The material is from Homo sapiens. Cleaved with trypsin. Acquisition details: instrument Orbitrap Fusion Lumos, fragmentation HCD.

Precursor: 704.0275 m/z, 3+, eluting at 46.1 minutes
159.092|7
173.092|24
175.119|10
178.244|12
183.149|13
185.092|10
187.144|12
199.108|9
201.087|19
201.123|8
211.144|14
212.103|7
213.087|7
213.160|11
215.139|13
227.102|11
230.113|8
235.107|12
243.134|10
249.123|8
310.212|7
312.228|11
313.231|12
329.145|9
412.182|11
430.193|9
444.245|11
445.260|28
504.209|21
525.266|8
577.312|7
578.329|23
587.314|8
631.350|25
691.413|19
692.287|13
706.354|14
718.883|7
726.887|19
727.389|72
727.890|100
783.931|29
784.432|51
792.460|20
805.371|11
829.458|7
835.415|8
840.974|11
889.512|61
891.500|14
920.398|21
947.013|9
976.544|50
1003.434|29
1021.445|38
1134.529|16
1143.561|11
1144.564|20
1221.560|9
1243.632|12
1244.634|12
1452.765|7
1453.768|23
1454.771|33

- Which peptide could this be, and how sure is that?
  KFN(deam)GEDIDTISPTLGFNIK
Estimated probability: 90%

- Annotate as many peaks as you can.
  578.33	y_5
691.41	y_6 +L
792.46	y_7 +T
889.51	y_8 +P
445.26	y_8++
976.54	y_9 +S
692.29	b_6
805.37	b_7 +I
920.40	b_8 +D
1021.45	b_9 +T
1134.53	b_10 +I
1221.56	b_11 +S
1003.43	b_9-H2O

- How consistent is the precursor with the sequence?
  Calc. m/z 704.0283, error -1.1 ppm.

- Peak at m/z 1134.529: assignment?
  m/z 1134.529 is b_10: the first 10 residues (KFNGEDIDTI), charge 1+.

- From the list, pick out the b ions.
  b6, b7, b8, b9, b10 and b11.